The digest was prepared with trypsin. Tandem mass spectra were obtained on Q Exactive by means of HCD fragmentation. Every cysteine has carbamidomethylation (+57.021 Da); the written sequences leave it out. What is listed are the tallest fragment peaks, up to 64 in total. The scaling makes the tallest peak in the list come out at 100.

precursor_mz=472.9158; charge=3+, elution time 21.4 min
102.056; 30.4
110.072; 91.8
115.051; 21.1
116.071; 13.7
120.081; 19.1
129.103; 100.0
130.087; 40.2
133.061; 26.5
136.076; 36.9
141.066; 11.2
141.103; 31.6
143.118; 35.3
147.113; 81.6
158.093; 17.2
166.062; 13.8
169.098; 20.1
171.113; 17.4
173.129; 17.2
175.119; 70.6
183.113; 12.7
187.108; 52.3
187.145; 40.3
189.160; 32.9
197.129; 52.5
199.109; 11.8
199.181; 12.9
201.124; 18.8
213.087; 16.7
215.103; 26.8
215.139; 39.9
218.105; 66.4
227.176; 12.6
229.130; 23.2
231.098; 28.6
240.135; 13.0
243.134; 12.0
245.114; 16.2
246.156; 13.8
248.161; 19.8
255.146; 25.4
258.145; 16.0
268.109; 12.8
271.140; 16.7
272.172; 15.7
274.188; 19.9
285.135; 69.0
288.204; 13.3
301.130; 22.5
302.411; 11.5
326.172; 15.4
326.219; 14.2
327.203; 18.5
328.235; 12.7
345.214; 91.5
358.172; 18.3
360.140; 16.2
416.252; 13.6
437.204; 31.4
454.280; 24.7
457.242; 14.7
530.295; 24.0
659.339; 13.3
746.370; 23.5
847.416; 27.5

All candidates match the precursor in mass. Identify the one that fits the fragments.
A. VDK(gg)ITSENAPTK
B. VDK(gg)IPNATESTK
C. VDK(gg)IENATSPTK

VDK(gg)ITSENAPTK, labeled A.

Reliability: very strong
Marked peaks: {"102.056": "immonium E", "116.071": "y2-NH3++", "129.103": "y1-H2O", "130.087": "y1-NH3", "147.113": "y1", "187.108": "a2", "215.103": "b2", "248.161": "y2", "327.203": "y3-H2O", "345.214": "y3", "416.252": "y4", "457.242": "b3", "530.295": "y5", "659.339": "y6", "746.370": "y7", "847.416": "y8"}